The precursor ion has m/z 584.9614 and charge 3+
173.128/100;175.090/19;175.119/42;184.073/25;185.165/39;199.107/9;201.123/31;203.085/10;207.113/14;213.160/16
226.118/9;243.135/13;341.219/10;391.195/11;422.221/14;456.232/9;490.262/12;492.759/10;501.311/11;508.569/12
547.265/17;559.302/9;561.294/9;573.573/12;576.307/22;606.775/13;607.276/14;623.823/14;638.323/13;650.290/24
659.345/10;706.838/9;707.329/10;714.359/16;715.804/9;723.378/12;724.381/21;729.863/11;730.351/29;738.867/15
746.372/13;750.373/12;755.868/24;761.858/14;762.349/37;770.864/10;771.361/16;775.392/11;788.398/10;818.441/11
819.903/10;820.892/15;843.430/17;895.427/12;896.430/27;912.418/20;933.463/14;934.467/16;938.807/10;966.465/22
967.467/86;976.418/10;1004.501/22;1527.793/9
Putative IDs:
* IVQLSHVM[+15.9949]DSHVSER	firm
Theoretical neutral mass: 1751.8625 Da
Backbone bonds with an ion: 10 of 14
Residues the ladder does not order: H6-V7, M8-D9, S10-H11, S13-E14
Peaks accounted for: {"y1": 175.12, "a2": 185.17, "b2": 213.16, "b3": 341.22, "y3": 391.20, "y4": 490.26, "y14+++": 547.27, "y10++": 606.78, "y10++ isotope": 607.28, "y11++": 650.29, "y12++": 706.84, "y6": 714.36, "y13-CH4SO++": 738.87, "y13-H2O++": 761.86, "y13-NH3++": 762.35, "y13++": 770.86, "y13++ isotope": 771.36, "y8-CH4SO": 912.42, "y8": 976.42}

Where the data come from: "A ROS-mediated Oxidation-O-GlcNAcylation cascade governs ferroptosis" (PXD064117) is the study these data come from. Sample species: Homo sapiens. Experimental condition: material: gel band of OGT protein; extract: SDS-PAGE in-gel trypsin digest. Proteins were cut into peptides with trypsin. Acquisition details: instrument Orbitrap Fusion Lumos, fragmentation HCD.